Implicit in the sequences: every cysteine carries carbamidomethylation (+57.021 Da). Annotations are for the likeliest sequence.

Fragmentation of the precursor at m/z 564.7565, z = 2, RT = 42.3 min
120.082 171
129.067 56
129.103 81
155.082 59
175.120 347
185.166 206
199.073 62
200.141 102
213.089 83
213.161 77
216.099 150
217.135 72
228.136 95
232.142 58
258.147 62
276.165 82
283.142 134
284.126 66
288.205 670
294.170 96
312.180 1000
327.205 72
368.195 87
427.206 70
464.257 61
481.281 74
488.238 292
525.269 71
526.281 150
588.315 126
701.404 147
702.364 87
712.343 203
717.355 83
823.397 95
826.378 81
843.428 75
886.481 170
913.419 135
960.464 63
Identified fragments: y1 = 175.120 | b2-NH3 = 199.073 | b2 = 216.099 | y2-H2O = 294.170 | y2 = 312.180 | y3 = 427.206 | y4 = 526.281 | y6 = 712.343 | y7 = 826.378 | y8 = 913.419
Call: TNSNGEVDHR [very high]
Modified residues: none
Chemical formula: C43H69N17O19
Theoretical neutral mass: 1127.4956 Da
Mass error: +2.6 ppm
Matched intensity: 39%
Observed mass: 1127.498 Da
Order not fixed by the main ion series: T1-N2, G5-E6

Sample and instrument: In terms of species, the sample is from Homo sapiens. The technique used to fragment the peptides was HCD.